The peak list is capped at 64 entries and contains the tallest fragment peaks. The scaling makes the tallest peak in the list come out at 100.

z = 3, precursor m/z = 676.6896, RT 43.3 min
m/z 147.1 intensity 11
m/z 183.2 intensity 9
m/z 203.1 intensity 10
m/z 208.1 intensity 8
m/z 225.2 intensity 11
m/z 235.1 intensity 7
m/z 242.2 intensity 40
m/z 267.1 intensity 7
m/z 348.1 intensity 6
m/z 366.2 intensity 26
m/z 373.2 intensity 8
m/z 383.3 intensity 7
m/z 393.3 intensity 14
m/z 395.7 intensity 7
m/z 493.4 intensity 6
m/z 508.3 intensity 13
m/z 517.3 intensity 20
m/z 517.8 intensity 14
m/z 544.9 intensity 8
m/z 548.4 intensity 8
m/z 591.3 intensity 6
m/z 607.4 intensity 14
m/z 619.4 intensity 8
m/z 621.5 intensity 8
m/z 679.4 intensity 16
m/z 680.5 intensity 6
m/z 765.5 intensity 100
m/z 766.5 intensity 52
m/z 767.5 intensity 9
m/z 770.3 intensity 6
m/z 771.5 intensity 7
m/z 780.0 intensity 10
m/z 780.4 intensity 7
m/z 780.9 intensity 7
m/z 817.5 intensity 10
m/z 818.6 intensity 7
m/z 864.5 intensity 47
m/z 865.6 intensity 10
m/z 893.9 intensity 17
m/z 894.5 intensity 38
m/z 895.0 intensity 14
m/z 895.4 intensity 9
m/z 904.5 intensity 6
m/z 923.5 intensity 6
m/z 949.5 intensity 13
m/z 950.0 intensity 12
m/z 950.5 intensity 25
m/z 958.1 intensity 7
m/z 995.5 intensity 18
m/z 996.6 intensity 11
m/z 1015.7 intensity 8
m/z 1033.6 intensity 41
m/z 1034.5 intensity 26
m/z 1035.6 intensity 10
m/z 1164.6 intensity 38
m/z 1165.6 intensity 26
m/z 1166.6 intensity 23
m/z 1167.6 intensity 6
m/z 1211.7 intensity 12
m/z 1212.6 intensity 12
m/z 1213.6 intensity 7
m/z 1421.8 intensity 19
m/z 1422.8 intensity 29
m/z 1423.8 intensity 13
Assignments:
- 147.1: y1+
- 393.3: y3+
- 508.3: y4+
- 621.5: y5+
- 765.5: y7+
- 383.3: y7++
- 864.5: y8+
- 995.5: y9+
- 1211.7: y11+
- 1421.8: y13+
- 780.0: y14++
- 893.9: y16++
- 958.1: y17++
- 242.2: b2+
- 607.4: b5+
- 817.5: b7+
- 904.5: b8+
- 1033.6: b9+
- 517.3: b9++
- 1164.6: b10+
- 225.2: b2-NH3+
- 1015.7: b9-H2O+
- 766.5: y7+ isotope
- 865.6: y8+ isotope
- 996.6: y9+ isotope
- 1034.5: b9+ isotope
- 1165.6: b10+ isotope
Assignment: LQVEHPISEMVSGLDFVK
Posterior probability: 99%
Modifications: none
Monoisotopic mass: 2027.0398 Da
Error: +3.6 ppm
Explained intensity: 59%
Species: Nitrosopumilus maritimus
Precursor neutral mass: 2027.047 Da

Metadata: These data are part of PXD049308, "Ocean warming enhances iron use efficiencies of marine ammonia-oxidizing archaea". Species of origin: Nitrosopumilus maritimus SCM1. Conditions of this sample: strain: SCM1; material: whole cells; medium: trace metal clean medium with 1 mM ammonia. Digestion: trypsin. Spectra were acquired on Orbitrap Fusion. Fragment tolerance: 0.5 m/z.